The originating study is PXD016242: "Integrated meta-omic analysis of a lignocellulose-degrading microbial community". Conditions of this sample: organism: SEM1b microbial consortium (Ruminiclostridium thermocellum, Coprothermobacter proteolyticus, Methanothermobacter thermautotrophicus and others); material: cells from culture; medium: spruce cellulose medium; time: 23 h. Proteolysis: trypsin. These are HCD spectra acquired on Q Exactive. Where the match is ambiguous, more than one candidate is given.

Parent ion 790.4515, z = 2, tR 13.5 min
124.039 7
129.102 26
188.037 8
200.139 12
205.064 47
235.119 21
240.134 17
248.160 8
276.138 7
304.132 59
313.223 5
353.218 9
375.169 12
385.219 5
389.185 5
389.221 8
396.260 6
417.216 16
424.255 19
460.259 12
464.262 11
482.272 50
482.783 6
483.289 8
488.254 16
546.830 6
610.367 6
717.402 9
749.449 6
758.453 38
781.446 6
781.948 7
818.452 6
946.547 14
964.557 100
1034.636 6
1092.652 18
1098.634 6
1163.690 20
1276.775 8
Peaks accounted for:
248.160	y2
385.219	y3
482.272	y4
610.367	y5
964.557	y9
482.783	y9++
1092.652	y10
546.830	y10++
1163.690	y11
1276.775	y12
205.064	b2
304.132	b3
417.216	b4
488.254	b5
1098.634	b11
717.402	b14++
129.102	y1-H2O
464.262	y4-H2O
946.547	y9-H2O
240.134	b3-CH4SO
353.218	b4-CH4SO
424.255	b5-CH4SO
1034.636	b11-CH4SO
276.138	a3
389.221	a4
460.259	a5
758.453	precursor-CH4SO++
781.446	precursor-H2O++
200.139	int. AK
235.119	int. PH
313.223	int. LAK
483.289	int. PGSIK
781.948	precursor-H2O++ M+1
Top hit: GM[Oxidation]VLAKPGSIKPHTK, probability 99%
Modifications: oxidation on M2
Chemical formula: C70H122N20O19S
Precursor mass error: -2.0 ppm
Intensity explained: 92%
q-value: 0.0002
Protein: Elongation factor Tu (tufA, F4LRF2)
Position in protein: 296-310
Precursor neutral mass: 1578.888 Da